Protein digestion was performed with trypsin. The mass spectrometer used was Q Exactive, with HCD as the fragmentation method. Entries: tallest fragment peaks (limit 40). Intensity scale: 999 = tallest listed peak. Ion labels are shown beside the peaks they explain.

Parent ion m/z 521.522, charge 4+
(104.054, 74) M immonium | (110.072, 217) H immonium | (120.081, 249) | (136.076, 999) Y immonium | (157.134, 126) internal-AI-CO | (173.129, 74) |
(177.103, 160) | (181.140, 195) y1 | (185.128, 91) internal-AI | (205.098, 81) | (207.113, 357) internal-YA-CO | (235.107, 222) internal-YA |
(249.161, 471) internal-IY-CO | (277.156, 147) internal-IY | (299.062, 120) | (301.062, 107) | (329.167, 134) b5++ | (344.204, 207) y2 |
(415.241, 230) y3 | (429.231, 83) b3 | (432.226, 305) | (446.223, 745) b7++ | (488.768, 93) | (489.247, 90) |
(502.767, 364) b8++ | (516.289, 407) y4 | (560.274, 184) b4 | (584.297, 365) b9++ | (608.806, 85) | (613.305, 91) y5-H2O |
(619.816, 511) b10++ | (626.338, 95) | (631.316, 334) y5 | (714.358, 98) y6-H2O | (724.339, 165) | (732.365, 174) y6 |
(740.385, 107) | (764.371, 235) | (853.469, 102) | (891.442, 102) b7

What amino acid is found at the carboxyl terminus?
That is arginine (R).

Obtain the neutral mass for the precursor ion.
2082.059 Da, which is the difference m/z − 1.00728 multiplied by 4.

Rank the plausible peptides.
R[Label:13C(6)]HEMPPHIYAITDTAYR[Label:13C(6)] (very strong)

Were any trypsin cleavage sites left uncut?
No missed cleavages.

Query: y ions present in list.
y1, y2, y3, y4, y5 and y6.